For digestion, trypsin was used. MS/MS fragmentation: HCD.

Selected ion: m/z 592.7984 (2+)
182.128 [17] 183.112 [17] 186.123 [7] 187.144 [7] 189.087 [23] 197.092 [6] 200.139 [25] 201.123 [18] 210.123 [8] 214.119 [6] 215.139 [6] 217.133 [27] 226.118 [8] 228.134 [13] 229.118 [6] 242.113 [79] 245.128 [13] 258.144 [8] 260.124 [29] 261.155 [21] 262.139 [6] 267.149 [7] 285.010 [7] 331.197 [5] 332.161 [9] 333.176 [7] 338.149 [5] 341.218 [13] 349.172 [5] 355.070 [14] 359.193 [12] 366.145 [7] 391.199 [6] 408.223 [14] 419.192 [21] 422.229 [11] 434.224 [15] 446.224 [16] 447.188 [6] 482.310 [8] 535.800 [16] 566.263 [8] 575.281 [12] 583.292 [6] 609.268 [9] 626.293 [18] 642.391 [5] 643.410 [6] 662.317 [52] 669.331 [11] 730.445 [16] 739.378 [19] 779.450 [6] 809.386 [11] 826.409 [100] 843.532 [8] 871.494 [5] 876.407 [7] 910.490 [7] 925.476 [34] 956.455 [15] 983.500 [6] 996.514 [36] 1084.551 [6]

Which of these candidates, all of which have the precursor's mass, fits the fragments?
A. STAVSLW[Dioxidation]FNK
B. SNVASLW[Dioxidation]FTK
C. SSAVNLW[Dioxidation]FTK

Which one? A, STAVSLW[Dioxidation]FNK. b and y ion matches: 11 for A, 0 for B and 0 for C.

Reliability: probable, 90%
Assignments: 826.41 y6, 242.11 b3-H2O, 996.51 y8, 925.48 y7, 260.12 b3, 189.09 b2, 261.16 y2, 419.19 internal SLW[Dioxidation], 739.38 y5, 626.29 y4, 201.12 internal SL, 183.11 internal SL-H2O, 446.22 b5, 408.22 y3, 359.19 b4, 809.39 y6-NH3, 609.27 y4-NH3, 332.16 internal LW[Dioxidation], 566.26 internal SLW[Dioxidation]F, 258.14 internal AVS, 366.15 internal W[Dioxidation]F, 391.20 y3-NH3, 338.15 internal W[Dioxidation]F-CO, 331.20 a4